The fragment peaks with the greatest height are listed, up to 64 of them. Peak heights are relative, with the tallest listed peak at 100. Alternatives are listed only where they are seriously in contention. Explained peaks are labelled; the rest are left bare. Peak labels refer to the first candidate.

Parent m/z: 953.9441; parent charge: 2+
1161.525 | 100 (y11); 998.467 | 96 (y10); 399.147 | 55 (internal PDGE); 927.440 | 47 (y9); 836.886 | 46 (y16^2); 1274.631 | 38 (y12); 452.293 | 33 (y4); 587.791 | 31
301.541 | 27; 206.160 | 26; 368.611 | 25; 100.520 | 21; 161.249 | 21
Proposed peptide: FSPDGELYASGSEDGTLR[Label:13C(6)]
Confidence in the match: 90%
Molecular formula: C75[13C]6H121N21O32; Bonds covered: 6 of 17; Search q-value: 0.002; Precursor neutral mass: 1905.874 Da

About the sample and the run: Sample source (organism): Homo sapiens. The digesting enzyme was trypsin. Acquisition: HCD on Q Exactive.